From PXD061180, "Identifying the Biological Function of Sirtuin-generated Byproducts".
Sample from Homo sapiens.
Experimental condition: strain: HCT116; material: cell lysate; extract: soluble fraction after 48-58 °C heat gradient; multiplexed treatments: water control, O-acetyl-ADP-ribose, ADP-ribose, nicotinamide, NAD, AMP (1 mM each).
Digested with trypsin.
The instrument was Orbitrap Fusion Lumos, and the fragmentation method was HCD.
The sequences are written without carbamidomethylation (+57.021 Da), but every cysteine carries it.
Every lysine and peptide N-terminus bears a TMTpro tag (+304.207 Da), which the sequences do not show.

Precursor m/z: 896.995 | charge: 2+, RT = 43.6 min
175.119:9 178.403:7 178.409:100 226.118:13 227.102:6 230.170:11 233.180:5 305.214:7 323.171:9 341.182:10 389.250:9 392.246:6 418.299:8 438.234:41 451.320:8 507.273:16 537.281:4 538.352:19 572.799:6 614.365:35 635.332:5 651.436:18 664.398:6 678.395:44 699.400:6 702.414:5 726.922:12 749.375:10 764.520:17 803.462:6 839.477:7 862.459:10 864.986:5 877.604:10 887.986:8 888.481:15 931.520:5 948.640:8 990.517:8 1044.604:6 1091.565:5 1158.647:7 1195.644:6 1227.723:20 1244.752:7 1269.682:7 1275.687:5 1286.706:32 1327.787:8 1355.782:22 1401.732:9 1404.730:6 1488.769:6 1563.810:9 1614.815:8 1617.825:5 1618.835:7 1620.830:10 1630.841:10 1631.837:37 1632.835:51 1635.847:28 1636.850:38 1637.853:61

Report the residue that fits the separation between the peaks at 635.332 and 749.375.
A gap of 114.043 fits asparagine (N), residue mass 114.043.

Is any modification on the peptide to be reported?
No reportable modification.

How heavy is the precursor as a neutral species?
The expression (m/z − 1.00728) × 2 evaluates to 1791.975 Da.

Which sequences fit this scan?
SDQNLQTALELTR
ID confidence: 90%

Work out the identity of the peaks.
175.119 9 y1
178.403 7 unknown
178.409 100 unknown
226.118 13 unknown
227.102 6 unknown
230.170 11 unknown
233.180 5 unknown
305.214 7 whole tag
323.171 9 unknown
341.182 10 unknown
389.250 9 y3
392.246 6 b1
418.299 8 unknown
438.234 41 unknown
451.320 8 unknown
507.273 16 b2
537.281 4 unknown
538.352 19 unknown
572.799 6 unknown
614.365 35 unknown
635.332 5 b3
651.436 18 unknown
664.398 6 unknown
678.395 44 unknown
699.400 6 unknown
702.414 5 y6
726.922 12 unknown
749.375 10 b4
764.520 17 unknown
803.462 6 y7
839.477 7 unknown
862.459 10 b5
864.986 5 unknown
877.604 10 unknown
887.986 8 precursor-H2O++
888.481 15 precursor-NH3++
931.520 5 y8
948.640 8 unknown
990.517 8 b6
1044.604 6 y9
1091.565 5 b7
1158.647 7 y10
1195.644 6 unknown
1227.723 20 unknown
1244.752 7 unknown
1269.682 7 y11-NH3
1275.687 5 b9
1286.706 32 y11
1327.787 8 unknown
1355.782 22 unknown
1401.732 9 y12
1404.730 6 b10
1488.769 6 unknown
1563.810 9 unknown
1614.815 8 unknown
1617.825 5 unknown
1618.835 7 unknown
1620.830 10 unknown
1630.841 10 unknown
1631.837 37 unknown
1632.835 51 unknown
1635.847 28 unknown
1636.850 38 unknown
1637.853 61 unknown

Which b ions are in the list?
b1, b2, b3, b4, b5, b6, b7, b9 and b10.

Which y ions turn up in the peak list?
y1, y3, y6, y7, y8, y9, y10, y11 and y12.

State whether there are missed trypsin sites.
Zero missed sites.